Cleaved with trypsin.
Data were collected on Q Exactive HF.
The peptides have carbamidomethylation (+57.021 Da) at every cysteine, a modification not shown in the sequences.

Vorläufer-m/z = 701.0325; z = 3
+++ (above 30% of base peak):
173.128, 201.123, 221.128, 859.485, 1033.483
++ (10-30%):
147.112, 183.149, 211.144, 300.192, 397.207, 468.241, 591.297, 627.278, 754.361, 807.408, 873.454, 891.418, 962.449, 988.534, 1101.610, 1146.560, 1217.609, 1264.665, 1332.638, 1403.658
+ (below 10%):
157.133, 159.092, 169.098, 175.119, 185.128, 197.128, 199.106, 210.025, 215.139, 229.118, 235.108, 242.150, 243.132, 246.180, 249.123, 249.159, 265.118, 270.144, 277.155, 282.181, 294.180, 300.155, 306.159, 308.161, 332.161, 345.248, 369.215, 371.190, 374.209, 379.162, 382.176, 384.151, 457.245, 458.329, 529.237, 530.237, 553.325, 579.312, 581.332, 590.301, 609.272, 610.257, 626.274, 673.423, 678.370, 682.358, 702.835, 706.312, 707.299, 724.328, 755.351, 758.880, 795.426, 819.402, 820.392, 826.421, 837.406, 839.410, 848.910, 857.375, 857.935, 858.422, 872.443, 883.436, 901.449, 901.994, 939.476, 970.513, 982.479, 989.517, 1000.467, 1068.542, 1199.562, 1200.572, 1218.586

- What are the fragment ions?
  - y1, 175.119
- y2, 306.159
- y5, 591.297
- y6, 754.361
- y7, 891.418
- y8, 962.449
- y9, 1033.483
- y10, 1146.560
- y11, 1217.609
- y12, 1332.638
- y13, 1403.658
- y14²⁺, 758.880
- y15²⁺, 807.408
- y16²⁺, 857.935
- y17²⁺, 901.449
- b2, 201.123
- b3, 300.192
- y11-NH3, 1200.572
- b3-H2O, 282.181
- b4-H2O, 369.215
- a2, 173.128
- LA-CO internal, 157.133
- PL-CO internal, 183.149
- LA internal, 185.128
- TP internal, 199.106
- PL internal, 211.144
- VE internal, 229.118
- LAD internal, 300.155
- LADA internal, 371.190
- PLAD internal, 397.207
- PLADA internal, 468.241
- PLADAI internal, 581.332

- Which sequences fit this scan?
  SIVSTPLADAIAAHYGVEMR
Match confidence: 99%

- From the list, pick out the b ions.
  b2 and b3.

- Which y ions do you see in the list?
  y1, y2, y5, y6, y7, y8, y9, y10, y11, y12, y13, y14, y15, y16 and y17.